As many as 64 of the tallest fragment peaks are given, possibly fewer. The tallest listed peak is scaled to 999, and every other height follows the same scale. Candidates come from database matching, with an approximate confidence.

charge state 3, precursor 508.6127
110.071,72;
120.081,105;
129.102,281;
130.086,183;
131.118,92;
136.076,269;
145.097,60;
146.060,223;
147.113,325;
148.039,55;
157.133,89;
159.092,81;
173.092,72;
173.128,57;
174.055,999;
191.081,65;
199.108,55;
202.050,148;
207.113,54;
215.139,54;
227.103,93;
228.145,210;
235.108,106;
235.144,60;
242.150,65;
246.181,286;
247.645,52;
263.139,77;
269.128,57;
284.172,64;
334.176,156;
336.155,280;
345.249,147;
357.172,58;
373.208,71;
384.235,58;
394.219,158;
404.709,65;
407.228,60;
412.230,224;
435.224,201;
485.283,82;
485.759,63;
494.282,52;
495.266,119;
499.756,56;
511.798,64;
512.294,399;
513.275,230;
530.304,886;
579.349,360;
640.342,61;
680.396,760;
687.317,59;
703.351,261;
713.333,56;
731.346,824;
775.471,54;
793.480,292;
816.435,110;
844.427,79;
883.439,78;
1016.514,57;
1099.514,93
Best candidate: RAPSTW[Dioxidation]LTAYVVK (fairly confident)
Modifications: dioxidation on W6 | Theoretical neutral mass: 1522.8144 Da | Precursor error: +1.2 ppm | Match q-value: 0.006 | Species: Homo sapiens | Observed mass: 1522.816 Da | Order not shown by the fragments: R1-A2, P3-S4
Peak labels:
129.102  y1-H2O
130.086  y1-NH3
136.076  immonium Y
145.097  internal TA-CO
147.113  y1
159.092  immonium W
173.092  internal TA
173.128  y3(2+)
207.113  internal AY-CO
215.139  internal LT
228.145  b2
235.108  internal AY
235.144  internal YV-CO
246.181  y2
263.139  internal YV
334.176  internal AYV
336.155  internal TAY
345.249  y3
357.172  b6-H2O(2+)
384.235  a4
394.219  b4-H2O
412.230  b4
435.224  internal TAYV
485.283  a5
495.266  b5-H2O
499.756  b9-H2O(2+)
513.275  b5
579.349  y5
680.396  y6
703.351  a6
713.333  b6-H2O
731.346  b6
775.471  y7-H2O
793.480  y7
816.435  a7
844.427  b7
1016.514  b9

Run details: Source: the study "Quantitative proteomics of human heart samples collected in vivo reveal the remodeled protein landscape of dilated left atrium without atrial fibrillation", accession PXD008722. Biological source: Homo sapiens. Tissue homogenized, TCA precipitated, reduced/alkylated, Lys-C/trypsin in-solution digest, C18 SepPak desalting, high-pH reversed-phase prefractionation into 12 fractions; nano-LC C18 1 h gradient, Q Exactive HF, positive ESI, data-dependent Top12 HCD. Sample details: material: right atrium biopsy; clinical group: mitral valve regurgitation; fraction: 6. The protease here was trypsin. Tandem mass spectra were obtained by HCD.